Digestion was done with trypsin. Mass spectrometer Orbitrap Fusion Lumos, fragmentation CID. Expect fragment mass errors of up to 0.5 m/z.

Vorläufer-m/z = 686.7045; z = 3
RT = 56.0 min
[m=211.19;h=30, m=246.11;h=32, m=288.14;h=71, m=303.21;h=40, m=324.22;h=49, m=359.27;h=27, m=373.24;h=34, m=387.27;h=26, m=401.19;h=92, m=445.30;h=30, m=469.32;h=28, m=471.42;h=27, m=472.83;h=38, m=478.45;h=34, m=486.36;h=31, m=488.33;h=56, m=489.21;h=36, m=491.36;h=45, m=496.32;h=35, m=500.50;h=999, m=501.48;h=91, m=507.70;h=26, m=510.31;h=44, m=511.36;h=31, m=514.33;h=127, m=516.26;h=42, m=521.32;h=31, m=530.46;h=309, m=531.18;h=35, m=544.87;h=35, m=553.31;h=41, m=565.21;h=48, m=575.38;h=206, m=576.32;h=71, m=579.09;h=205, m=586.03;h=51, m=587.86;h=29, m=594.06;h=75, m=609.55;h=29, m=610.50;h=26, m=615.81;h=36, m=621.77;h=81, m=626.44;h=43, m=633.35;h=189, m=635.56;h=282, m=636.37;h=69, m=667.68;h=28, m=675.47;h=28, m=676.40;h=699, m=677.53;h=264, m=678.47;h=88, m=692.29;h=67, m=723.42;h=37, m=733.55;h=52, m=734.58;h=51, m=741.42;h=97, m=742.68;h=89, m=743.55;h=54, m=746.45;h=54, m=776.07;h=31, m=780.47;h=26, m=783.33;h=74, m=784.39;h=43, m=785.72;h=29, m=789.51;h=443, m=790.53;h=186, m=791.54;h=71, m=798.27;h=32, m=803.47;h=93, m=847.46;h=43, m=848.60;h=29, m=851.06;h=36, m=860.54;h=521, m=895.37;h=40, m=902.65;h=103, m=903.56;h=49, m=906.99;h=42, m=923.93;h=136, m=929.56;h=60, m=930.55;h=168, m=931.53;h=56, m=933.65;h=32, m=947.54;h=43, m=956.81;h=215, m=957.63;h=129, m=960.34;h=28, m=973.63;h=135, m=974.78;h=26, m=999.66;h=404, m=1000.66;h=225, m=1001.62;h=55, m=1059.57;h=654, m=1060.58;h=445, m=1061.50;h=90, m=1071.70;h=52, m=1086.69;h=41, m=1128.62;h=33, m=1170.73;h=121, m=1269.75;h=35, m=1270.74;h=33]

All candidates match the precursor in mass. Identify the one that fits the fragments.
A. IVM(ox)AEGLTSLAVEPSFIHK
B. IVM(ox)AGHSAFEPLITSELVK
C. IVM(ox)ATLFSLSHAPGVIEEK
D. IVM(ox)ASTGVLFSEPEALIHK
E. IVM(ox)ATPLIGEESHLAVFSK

B fits best. How many b and y ions match? 4 for A, 25 for B, 3 for C, 7 for D and 6 for E.

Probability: 99%
Peak identities: 359.27 (y3); 575.38 (y5); 676.40 (y6); 789.51 (y7); 902.65 (y8); 999.66 (y9); 500.50 (y9^2); 923.93 (y17^2); 783.33 (b8); 930.55 (b9); 1059.57 (b10); 530.46 (b10^2); 579.09 (b11^2); 1269.75 (b12); 635.56 (b12^2); 742.68 (b14^2); 906.99 (b17^2); 956.81 (b18^2); 576.32 (y5 M+1); 677.53 (y6 M+1); 784.39 (b8 M+1); 790.53 (y7 M+1); 903.56 (y8 M+1); 931.53 (b9 M+1); 1000.66 (y9 M+1); 1060.58 (b10 M+1); 1270.74 (b12 M+1)